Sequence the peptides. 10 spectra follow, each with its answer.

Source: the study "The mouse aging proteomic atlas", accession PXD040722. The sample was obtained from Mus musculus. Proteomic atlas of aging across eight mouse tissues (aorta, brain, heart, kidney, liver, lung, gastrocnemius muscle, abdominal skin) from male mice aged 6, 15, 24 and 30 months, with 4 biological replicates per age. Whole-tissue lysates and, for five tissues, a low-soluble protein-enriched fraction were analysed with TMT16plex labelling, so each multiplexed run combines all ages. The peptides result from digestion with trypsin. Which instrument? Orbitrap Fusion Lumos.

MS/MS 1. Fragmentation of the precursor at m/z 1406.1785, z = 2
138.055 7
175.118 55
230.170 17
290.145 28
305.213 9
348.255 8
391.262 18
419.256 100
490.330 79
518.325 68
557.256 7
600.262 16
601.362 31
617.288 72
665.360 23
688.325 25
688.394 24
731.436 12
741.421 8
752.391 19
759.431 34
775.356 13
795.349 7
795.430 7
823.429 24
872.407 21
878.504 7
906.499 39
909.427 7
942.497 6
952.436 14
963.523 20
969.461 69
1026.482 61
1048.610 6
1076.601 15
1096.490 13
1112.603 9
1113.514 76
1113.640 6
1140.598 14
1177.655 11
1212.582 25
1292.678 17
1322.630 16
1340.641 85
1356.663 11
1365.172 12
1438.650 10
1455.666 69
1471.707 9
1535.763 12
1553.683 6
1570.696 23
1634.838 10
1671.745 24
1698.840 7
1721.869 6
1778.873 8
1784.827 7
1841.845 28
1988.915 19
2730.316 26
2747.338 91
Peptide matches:
1) (tmtpro)-NVM(ox)SAFGLTDDQVSGPPSAPTEDR	0.99
PTMs: a TMTpro tag on the N-terminus and oxidation on M3; Monoisotopic mass: 2810.3353 Da; Explained intensity: 85%; Organism: Mus musculus; Order not fixed by the main ion series: P20-E22
Peak labels:
138.055 7 ?
175.118 55 y1
230.170 17 ?
290.145 28 y2
305.213 9 whole tag
348.255 8 ?
391.262 18 a1
419.256 100 b1
490.330 79 a2
518.325 68 b2
557.256 7 ?
600.262 16 y5-NH3
601.362 31 b3-CH4SO
617.288 72 y5
665.360 23 b3
688.325 25 y6
688.394 24 b4-CH4SO
731.436 12 ?
741.421 8 ?
752.391 19 b4
759.431 34 b5-CH4SO
775.356 13 y7
795.349 7 ?
795.430 7 a5
823.429 24 b5
872.407 21 y8
878.504 7 ?
906.499 39 b6-CH4SO
909.427 7 ?
942.497 6 ?
952.436 14 y9-NH3
963.523 20 b7-CH4SO
969.461 69 y9
1026.482 61 y10
1048.610 6 ?
1076.601 15 b8-CH4SO
1096.490 13 y11-NH3
1112.603 9 a8
1113.514 76 y11
1113.640 6 ?
1140.598 14 b8
1177.655 11 b9-CH4SO
1212.582 25 y12
1292.678 17 b10-CH4SO
1322.630 16 y13-H2O
1340.641 85 y13
1356.663 11 ?
1365.172 12 ?
1438.650 10 y14-NH3
1455.666 69 y14
1471.707 9 b11
1535.763 12 b12-CH4SO
1553.683 6 ?
1570.696 23 y15
1634.838 10 b13-CH4SO
1671.745 24 y16
1698.840 7 b13
1721.869 6 b14-CH4SO
1778.873 8 b15-CH4SO
1784.827 7 y17
1841.845 28 y18
1988.915 19 y19
2730.316 26 ?
2747.338 91 ?

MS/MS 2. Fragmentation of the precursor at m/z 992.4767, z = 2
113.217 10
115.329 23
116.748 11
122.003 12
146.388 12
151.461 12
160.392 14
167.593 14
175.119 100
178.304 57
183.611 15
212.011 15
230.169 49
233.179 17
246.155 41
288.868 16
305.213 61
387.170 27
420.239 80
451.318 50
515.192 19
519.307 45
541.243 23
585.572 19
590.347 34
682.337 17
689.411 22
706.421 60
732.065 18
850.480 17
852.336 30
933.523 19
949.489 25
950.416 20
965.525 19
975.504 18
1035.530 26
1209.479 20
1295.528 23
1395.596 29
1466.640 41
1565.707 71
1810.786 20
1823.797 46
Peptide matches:
1) [+304.2071]-DVAVSEEVGQAAC[+45.9877]EAR	0.90
Organism: Mus musculus
Peak labels:
113.217 10 ?
115.329 23 ?
116.748 11 ?
122.003 12 ?
146.388 12 ?
151.461 12 ?
160.392 14 ?
167.593 14 ?
175.119 100 y1
178.304 57 ?
183.611 15 ?
212.011 15 ?
230.169 49 ?
233.179 17 ?
246.155 41 y2
288.868 16 ?
305.213 61 whole tag
387.170 27 ?
420.239 80 b1
451.318 50 ?
515.192 19 ?
519.307 45 b2
541.243 23 ?
585.572 19 ?
590.347 34 b3
682.337 17 ?
689.411 22 b4
706.421 60 ?
732.065 18 ?
850.480 17 ?
852.336 30 ?
933.523 19 ?
949.489 25 ?
950.416 20 y9
965.525 19 ?
975.504 18 ?
1035.530 26 ?
1209.479 20 ?
1295.528 23 y12
1395.596 29 ?
1466.640 41 ?
1565.707 71 ?
1810.786 20 ?
1823.797 46 ?

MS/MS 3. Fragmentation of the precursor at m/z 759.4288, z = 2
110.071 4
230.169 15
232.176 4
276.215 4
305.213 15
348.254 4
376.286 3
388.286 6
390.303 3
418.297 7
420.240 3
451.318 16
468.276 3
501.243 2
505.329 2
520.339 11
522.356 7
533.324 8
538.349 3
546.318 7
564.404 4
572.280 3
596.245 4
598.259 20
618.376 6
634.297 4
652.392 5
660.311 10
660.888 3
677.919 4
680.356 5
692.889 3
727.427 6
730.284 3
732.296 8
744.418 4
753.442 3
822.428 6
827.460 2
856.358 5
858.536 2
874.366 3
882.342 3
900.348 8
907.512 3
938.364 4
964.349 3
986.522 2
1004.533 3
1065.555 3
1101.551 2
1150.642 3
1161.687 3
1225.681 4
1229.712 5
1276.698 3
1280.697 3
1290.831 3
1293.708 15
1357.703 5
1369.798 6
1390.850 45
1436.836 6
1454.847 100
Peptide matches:
1) (tmtpro)-LEAM(ox)TNSK(tmtpro)	0.90
PTMs: a TMTpro tag on the N-terminus, oxidation on M4 and a TMTpro tag on K8; Monoisotopic mass: 1516.8416 Da; Explained intensity: 17%; Organism: Mus musculus; Order not fixed by the main ion series: E2-A3
Peak labels:
110.071 4 ?
230.169 15 ?
232.176 4 ?
276.215 4 ?
305.213 15 whole tag
348.254 4 ?
376.286 3 ?
388.286 6 ?
390.303 3 a1
418.297 7 b1
420.240 3 ?
451.318 16 y1
468.276 3 ?
501.243 2 ?
505.329 2 ?
520.339 11 y2-H2O
522.356 7 ?
533.324 8 ?
538.349 3 y2
546.318 7 ?
564.404 4 ?
572.280 3 ?
596.245 4 ?
598.259 20 ?
618.376 6 b3
634.297 4 ?
652.392 5 y3
660.311 10 ?
660.888 3 ?
677.919 4 ?
680.356 5 ?
692.889 3 ?
727.427 6 prec-CH4SO++
730.284 3 ?
732.296 8 ?
744.418 4 ?
753.442 3 y4
822.428 6 ?
827.460 2 ?
856.358 5 ?
858.536 2 ?
874.366 3 ?
882.342 3 ?
900.348 8 ?
907.512 3 y6-CH4SO
938.364 4 ?
964.349 3 ?
986.522 2 ?
1004.533 3 ?
1065.555 3 ?
1101.551 2 ?
1150.642 3 ?
1161.687 3 ?
1225.681 4 ?
1229.712 5 ?
1276.698 3 ?
1280.697 3 ?
1290.831 3 ?
1293.708 15 ?
1357.703 5 ?
1369.798 6 ?
1390.850 45 ?
1436.836 6 ?
1454.847 100 ?

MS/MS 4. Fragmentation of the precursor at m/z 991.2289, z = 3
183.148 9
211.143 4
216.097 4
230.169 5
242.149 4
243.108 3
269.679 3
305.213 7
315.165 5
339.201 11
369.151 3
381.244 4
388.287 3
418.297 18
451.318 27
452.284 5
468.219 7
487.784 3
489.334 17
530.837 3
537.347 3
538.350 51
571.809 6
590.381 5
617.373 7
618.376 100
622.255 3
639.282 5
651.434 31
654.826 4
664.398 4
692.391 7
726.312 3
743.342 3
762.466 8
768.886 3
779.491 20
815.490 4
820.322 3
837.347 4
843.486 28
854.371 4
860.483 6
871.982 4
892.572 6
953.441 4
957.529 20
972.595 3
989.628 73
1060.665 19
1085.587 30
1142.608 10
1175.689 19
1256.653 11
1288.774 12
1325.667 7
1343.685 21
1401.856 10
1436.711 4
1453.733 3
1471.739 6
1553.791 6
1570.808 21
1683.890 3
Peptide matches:
1) (tmtpro)-LAEPQNQGNSQVLLDAPIQLSK(tmtpro)	0.99
PTMs: a TMTpro tag on the N-terminus and a TMTpro tag on K22; Monoisotopic mass: 2970.6635 Da; Explained intensity: 89%; Organism: Mus musculus; Order not fixed by the main ion series: P4-Q5
Peak labels:
183.148 9 PI-CO internal
211.143 4 PI internal
216.097 4 SQ internal
230.169 5 ?
242.149 4 IQ internal
243.108 3 QN internal
269.679 3 y2++
305.213 7 whole tag
315.165 5 SQV internal
339.201 11 PIQ internal
369.151 3 ?
381.244 4 y4-H2O++
388.287 3 ?
418.297 18 b1
451.318 27 y1
452.284 5 PIQL internal
468.219 7 PQNQ internal
487.784 3 ?
489.334 17 b2
530.837 3 y7++
537.347 3 ?
538.350 51 y2
571.809 6 ?
590.381 5 a3
617.373 7 ?
618.376 100 b3
622.255 3 ?
639.282 5 PQNQGN internal
651.434 31 y3
654.826 4 ?
664.398 4 ?
692.391 7 ?
726.312 3 ?
743.342 3 ?
762.466 8 y4-NH3
768.886 3 ?
779.491 20 y4
815.490 4 a5
820.322 3 ?
837.347 4 ?
843.486 28 b5
854.371 4 ?
860.483 6 ?
871.982 4 ?
892.572 6 y5
953.441 4 ?
957.529 20 b6
972.595 3 y6-NH3
989.628 73 y6
1060.665 19 y7
1085.587 30 b7
1142.608 10 b8
1175.689 19 y8
1256.653 11 b9
1288.774 12 y9
1325.667 7 b10-H2O
1343.685 21 b10
1401.856 10 y10
1436.711 4 ?
1453.733 3 b11-H2O
1471.739 6 b11
1553.791 6 b12-NH3
1570.808 21 b12
1683.890 3 b13

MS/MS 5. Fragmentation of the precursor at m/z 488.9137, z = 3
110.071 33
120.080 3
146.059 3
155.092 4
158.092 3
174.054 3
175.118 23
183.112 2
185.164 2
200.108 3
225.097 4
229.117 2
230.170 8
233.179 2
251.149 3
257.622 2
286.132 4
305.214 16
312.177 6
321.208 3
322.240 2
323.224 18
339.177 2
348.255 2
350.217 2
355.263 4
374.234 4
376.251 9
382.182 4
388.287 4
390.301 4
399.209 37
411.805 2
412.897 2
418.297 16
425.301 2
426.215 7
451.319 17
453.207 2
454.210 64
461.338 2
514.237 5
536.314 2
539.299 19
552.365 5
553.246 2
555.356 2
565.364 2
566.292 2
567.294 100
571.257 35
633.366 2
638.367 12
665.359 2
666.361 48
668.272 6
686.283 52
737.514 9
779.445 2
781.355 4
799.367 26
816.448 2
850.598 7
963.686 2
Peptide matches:
1) [+304.2071]-C[+45.9877]LVLDGDSHR	0.90
Organism: Mus musculus
Peak labels:
110.071 33 imm(H)
120.080 3 ?
146.059 3 ?
155.092 4 ?
158.092 3 y1-NH3
174.054 3 ?
175.118 23 y1
183.112 2 ?
185.164 2 ?
200.108 3 y3++
225.097 4 SH internal
229.117 2 LD internal
230.170 8 ?
233.179 2 ?
251.149 3 ?
257.622 2 y4++
286.132 4 y5++
305.214 16 whole tag
312.177 6 y2
321.208 3 ?
322.240 2 ?
323.224 18 ?
339.177 2 ?
348.255 2 ?
350.217 2 ?
355.263 4 ?
374.234 4 ?
376.251 9 ?
382.182 4 y3-NH3
388.287 4 ?
390.301 4 ?
399.209 37 y3
411.805 2 ?
412.897 2 ?
418.297 16 ?
425.301 2 ?
426.215 7 a1
451.319 17 ?
453.207 2 ?
454.210 64 b1
461.338 2 ?
514.237 5 y4
536.314 2 ?
539.299 19 a2
552.365 5 ?
553.246 2 y5-H2O
555.356 2 ?
565.364 2 ?
566.292 2 ?
567.294 100 b2
571.257 35 y5
633.366 2 ?
638.367 12 a3
665.359 2 ?
666.361 48 b3
668.272 6 y6-H2O
686.283 52 y6
737.514 9 ?
779.445 2 b4
781.355 4 y7-H2O
799.367 26 y7
816.448 2 ?
850.598 7 ?
963.686 2 ?

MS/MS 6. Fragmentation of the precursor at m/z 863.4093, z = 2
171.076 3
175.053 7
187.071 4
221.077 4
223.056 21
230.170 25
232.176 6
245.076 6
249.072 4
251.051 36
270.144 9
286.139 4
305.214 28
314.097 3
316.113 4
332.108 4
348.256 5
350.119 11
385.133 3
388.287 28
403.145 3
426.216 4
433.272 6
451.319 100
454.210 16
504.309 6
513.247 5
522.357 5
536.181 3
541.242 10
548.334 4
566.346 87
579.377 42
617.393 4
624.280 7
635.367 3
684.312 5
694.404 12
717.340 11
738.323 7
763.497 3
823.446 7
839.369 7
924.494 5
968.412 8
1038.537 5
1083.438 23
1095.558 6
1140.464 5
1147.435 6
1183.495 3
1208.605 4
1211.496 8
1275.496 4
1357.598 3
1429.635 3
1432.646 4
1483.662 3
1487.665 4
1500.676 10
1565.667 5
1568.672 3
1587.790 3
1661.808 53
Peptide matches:
1) [+304.2071]-C[+45.9877]SM[+15.9949]NTEDGAK[+304.2071]	0.90
Organism: Mus musculus
Peak labels:
171.076 3 ?
175.053 7 ?
187.071 4 ?
221.077 4 ?
223.056 21 ?
230.170 25 ?
232.176 6 ?
245.076 6 ?
249.072 4 ?
251.051 36 ?
270.144 9 ?
286.139 4 ?
305.214 28 whole tag
314.097 3 ?
316.113 4 ?
332.108 4 ?
348.256 5 ?
350.119 11 ?
385.133 3 ?
388.287 28 ?
403.145 3 TEDG internal
426.216 4 a1
433.272 6 ?
451.319 100 y1
454.210 16 b1
504.309 6 ?
513.247 5 a2
522.357 5 y2
536.181 3 ?
541.242 10 b2
548.334 4 ?
566.346 87 ?
579.377 42 y3
617.393 4 ?
624.280 7 b3-CH4SO
635.367 3 ?
684.312 5 ?
694.404 12 y4
717.340 11 ?
738.323 7 b4-CH4SO
763.497 3 ?
823.446 7 y5
839.369 7 b5-CH4SO
924.494 5 y6
968.412 8 b6-CH4SO
1038.537 5 y7
1083.438 23 b7-CH4SO
1095.558 6 ?
1140.464 5 b8-CH4SO
1147.435 6 b7
1183.495 3 ?
1208.605 4 y9-CH4SO
1211.496 8 b9-CH4SO
1275.496 4 b9
1357.598 3 ?
1429.635 3 ?
1432.646 4 ?
1483.662 3 ?
1487.665 4 ?
1500.676 10 ?
1565.667 5 ?
1568.672 3 ?
1587.790 3 ?
1661.808 53 ?

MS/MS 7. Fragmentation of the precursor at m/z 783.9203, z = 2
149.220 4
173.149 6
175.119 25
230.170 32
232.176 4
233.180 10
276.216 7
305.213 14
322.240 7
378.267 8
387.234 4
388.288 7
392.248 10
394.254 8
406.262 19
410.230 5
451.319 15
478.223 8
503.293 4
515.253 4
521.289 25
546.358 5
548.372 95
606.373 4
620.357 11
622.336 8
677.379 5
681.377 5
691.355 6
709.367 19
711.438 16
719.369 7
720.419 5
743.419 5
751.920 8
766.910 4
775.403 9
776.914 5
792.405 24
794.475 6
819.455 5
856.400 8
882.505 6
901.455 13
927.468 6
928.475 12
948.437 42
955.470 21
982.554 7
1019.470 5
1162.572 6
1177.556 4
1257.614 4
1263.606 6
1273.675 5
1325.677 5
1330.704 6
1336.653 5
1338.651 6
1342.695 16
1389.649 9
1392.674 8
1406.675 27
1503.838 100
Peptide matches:
1) (tmtpro)-TDTSM(ox)YPK(tmtpro)	0.99
PTMs: a TMTpro tag on the N-terminus, oxidation on M5 and a TMTpro tag on K8; Monoisotopic mass: 1565.8256 Da; Explained intensity: 41%; Organism: Mus musculus; Order not fixed by the main ion series: none
Peak labels:
149.220 4 ?
173.149 6 ?
175.119 25 ?
230.170 32 ?
232.176 4 ?
233.180 10 ?
276.216 7 ?
305.213 14 whole tag
322.240 7 ?
378.267 8 a1
387.234 4 ?
388.288 7 ?
392.248 10 ?
394.254 8 ?
406.262 19 b1
410.230 5 ?
451.319 15 y1
478.223 8 ?
503.293 4 ?
515.253 4 ?
521.289 25 b2
546.358 5 ?
548.372 95 y2
606.373 4 ?
620.357 11 ?
622.336 8 b3
677.379 5 ?
681.377 5 a4
691.355 6 b4-H2O
709.367 19 b4
711.438 16 y3
719.369 7 ?
720.419 5 ?
743.419 5 ?
751.920 8 prec-CH4SO++
766.910 4 ?
775.403 9 prec-NH3++
776.914 5 ?
792.405 24 b5-CH4SO
794.475 6 y4-CH4SO
819.455 5 ?
856.400 8 b5
882.505 6 ?
901.455 13 ?
927.468 6 ?
928.475 12 y5-NH3
948.437 42 ?
955.470 21 b6-CH4SO
982.554 7 y6-CH4SO
1019.470 5 b6
1162.572 6 ?
1177.556 4 ?
1257.614 4 ?
1263.606 6 ?
1273.675 5 ?
1325.677 5 ?
1330.704 6 ?
1336.653 5 ?
1338.651 6 ?
1342.695 16 ?
1389.649 9 ?
1392.674 8 ?
1406.675 27 ?
1503.838 100 ?

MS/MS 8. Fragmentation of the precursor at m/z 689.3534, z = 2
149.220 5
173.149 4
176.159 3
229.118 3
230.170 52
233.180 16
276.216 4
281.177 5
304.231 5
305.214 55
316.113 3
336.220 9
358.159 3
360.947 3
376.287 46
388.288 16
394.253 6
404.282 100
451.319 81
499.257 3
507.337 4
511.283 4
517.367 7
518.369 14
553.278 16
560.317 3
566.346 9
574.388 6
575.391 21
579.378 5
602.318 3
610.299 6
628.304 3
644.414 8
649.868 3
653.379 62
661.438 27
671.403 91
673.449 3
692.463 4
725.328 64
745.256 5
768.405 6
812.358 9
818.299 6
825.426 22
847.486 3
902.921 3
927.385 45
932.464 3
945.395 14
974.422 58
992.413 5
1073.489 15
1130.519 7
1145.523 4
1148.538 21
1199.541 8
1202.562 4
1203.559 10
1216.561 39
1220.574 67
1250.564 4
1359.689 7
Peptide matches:
1) [+304.2071]-VC[+45.9877]GDSDK[+304.2071]	0.90
Organism: Mus musculus
Peak labels:
149.220 5 ?
173.149 4 ?
176.159 3 ?
229.118 3 ?
230.170 52 ?
233.180 16 ?
276.216 4 ?
281.177 5 ?
304.231 5 ?
305.214 55 whole tag
316.113 3 ?
336.220 9 ?
358.159 3 ?
360.947 3 ?
376.287 46 a1
388.288 16 ?
394.253 6 ?
404.282 100 b1
451.319 81 y1
499.257 3 ?
507.337 4 ?
511.283 4 ?
517.367 7 ?
518.369 14 ?
553.278 16 b2
560.317 3 ?
566.346 9 y2
574.388 6 ?
575.391 21 ?
579.378 5 ?
602.318 3 ?
610.299 6 b3
628.304 3 ?
644.414 8 ?
649.868 3 ?
653.379 62 y3
661.438 27 ?
671.403 91 ?
673.449 3 ?
692.463 4 ?
725.328 64 b4
745.256 5 ?
768.405 6 y4
812.358 9 b5
818.299 6 ?
825.426 22 y5
847.486 3 ?
902.921 3 ?
927.385 45 b6
932.464 3 ?
945.395 14 ?
974.422 58 y6
992.413 5 ?
1073.489 15 ?
1130.519 7 ?
1145.523 4 ?
1148.538 21 ?
1199.541 8 ?
1202.562 4 ?
1203.559 10 ?
1216.561 39 ?
1220.574 67 ?
1250.564 4 ?
1359.689 7 ?

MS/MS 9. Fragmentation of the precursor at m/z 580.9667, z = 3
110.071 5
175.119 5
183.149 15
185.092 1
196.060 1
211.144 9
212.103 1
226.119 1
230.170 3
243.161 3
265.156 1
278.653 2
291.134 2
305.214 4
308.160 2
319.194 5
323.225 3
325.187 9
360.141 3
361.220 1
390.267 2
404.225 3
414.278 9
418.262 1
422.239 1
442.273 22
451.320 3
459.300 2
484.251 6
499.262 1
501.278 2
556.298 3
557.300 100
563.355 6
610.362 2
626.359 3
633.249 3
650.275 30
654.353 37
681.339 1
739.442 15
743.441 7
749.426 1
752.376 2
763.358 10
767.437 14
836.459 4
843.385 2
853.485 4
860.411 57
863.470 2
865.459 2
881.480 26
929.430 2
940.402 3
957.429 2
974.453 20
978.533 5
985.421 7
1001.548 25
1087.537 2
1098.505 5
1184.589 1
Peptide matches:
1) [+304.2071]-HDPLNPLC[+45.9877]PGATR	0.90
Organism: Mus musculus
Peak labels:
110.071 5 imm(H)
175.119 5 y1
183.149 15 PL-CO internal
185.092 1 ?
196.060 1 ?
211.144 9 PL internal
212.103 1 NP internal
226.119 1 PGA internal
230.170 3 ?
243.161 3 ?
265.156 1 ?
278.653 2 ?
291.134 2 ?
305.214 4 whole tag
308.160 2 ?
319.194 5 ?
323.225 3 ?
325.187 9 PLN internal
360.141 3 PLC[+45.9877] internal
361.220 1 ?
390.267 2 ?
404.225 3 y4
414.278 9 a1
418.262 1 ?
422.239 1 PLNP internal
442.273 22 b1
451.320 3 ?
459.300 2 ?
484.251 6 y5-NH3
499.262 1 ?
501.278 2 y5
556.298 3 ?
557.300 100 b2
563.355 6 ?
610.362 2 ?
626.359 3 a3
633.249 3 y6-NH3
650.275 30 y6
654.353 37 b3
681.339 1 ?
739.442 15 a4
743.441 7 ?
749.426 1 b4-H2O
752.376 2 ?
763.358 10 y7
767.437 14 b4
836.459 4 ?
843.385 2 y8-NH3
853.485 4 a5
860.411 57 y8
863.470 2 b5-H2O
865.459 2 ?
881.480 26 b5
929.430 2 ?
940.402 3 ?
957.429 2 y9-NH3
974.453 20 y9
978.533 5 b6
985.421 7 ?
1001.548 25 ?
1087.537 2 y10
1098.505 5 ?
1184.589 1 y11

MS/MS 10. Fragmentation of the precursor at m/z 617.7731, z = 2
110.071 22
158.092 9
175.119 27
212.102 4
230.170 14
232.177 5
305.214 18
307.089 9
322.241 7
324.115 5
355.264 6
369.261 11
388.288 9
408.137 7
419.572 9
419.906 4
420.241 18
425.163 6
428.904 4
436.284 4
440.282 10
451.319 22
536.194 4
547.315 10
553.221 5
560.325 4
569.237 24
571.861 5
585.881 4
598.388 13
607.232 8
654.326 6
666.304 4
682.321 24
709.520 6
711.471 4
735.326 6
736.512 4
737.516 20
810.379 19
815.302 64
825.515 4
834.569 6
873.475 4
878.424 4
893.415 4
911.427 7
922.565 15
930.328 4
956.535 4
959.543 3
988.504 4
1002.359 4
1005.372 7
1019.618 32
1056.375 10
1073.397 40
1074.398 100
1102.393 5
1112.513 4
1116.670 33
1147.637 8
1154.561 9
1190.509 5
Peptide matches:
1) [+304.2071]-DC[+45.9877]LQTC[+45.9877]R	0.90
Organism: Mus musculus
Peak labels:
110.071 22 ?
158.092 9 y1-NH3
175.119 27 y1
212.102 4 ?
230.170 14 ?
232.177 5 ?
305.214 18 whole tag
307.089 9 y2-NH3
322.241 7 ?
324.115 5 y2
355.264 6 ?
369.261 11 ?
388.288 9 ?
408.137 7 y3-NH3
419.572 9 ?
419.906 4 ?
420.241 18 b1
425.163 6 y3
428.904 4 ?
436.284 4 ?
440.282 10 ?
451.319 22 ?
536.194 4 y4-NH3
547.315 10 ?
553.221 5 y4
560.325 4 ?
569.237 24 b2
571.861 5 ?
585.881 4 ?
598.388 13 ?
607.232 8 ?
654.326 6 a3
666.304 4 y5
682.321 24 b3
709.520 6 ?
711.471 4 ?
735.326 6 ?
736.512 4 ?
737.516 20 ?
810.379 19 b4
815.302 64 y6
825.515 4 ?
834.569 6 ?
873.475 4 ?
878.424 4 ?
893.415 4 b5-H2O
911.427 7 b5
922.565 15 ?
930.328 4 ?
956.535 4 ?
959.543 3 ?
988.504 4 ?
1002.359 4 ?
1005.372 7 ?
1019.618 32 ?
1056.375 10 ?
1073.397 40 ?
1074.398 100 ?
1102.393 5 ?
1112.513 4 ?
1116.670 33 ?
1147.637 8 ?
1154.561 9 ?
1190.509 5 ?